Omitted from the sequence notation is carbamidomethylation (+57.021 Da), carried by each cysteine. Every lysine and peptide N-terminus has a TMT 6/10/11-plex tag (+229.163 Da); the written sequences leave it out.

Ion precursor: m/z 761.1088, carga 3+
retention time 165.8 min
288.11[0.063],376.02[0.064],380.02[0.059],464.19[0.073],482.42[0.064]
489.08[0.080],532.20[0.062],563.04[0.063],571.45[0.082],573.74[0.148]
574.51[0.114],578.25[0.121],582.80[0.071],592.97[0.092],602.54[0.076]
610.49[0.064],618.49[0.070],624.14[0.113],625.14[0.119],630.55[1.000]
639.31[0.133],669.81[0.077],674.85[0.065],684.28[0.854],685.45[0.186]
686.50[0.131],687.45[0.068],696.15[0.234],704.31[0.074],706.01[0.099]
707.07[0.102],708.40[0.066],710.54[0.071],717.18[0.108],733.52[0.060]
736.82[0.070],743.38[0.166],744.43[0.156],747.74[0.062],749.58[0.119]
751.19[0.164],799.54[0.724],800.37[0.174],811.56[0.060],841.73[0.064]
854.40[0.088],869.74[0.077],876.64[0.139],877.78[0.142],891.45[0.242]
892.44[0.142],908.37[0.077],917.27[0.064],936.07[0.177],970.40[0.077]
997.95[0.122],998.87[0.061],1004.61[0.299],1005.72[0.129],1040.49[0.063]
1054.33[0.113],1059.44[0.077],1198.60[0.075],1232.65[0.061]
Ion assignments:
- 630.55: b12-H2O 2+
- 684.28: b6
- 799.54: y14 2+
- 1004.61: y8
- 891.45: y7
- 696.15: b13 2+
- 685.45: b6 iso1
- 751.19: y13 2+
- 573.74: b11-H2O 2+
- 892.44: y7 iso1
- 876.64: b16 2+
- 639.31: b12 2+
- 1005.72: y8 iso1
- 997.95: y19 2+ or b18 2+
- 1054.33: b19 2+
- 571.45: b5
- 582.80: b11 2+
- 288.11: y2
- 532.20: b10 2+
Peptide candidates:
#1 GAGGVIPPNATLIFDVELLR [90%]
Modifications: only the fixed ones
Formula: C102[13C]4H174N25[15N]O29
Order not fixed by the main ion series: G1-V5, P8-A10, F14-V16, E17-L18

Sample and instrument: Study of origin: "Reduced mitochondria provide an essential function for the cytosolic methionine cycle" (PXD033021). organism=Paratrimastix pyriformis. Sample details: material: cells; tmt channels: differential centrifugation subcellular fractions (LOPIT). For digestion, trypsin was used. Fragment spectra were generated by CID and measured on Orbitrap Fusion. Fragment masses are of low resolution, good to about 0.5 m/z.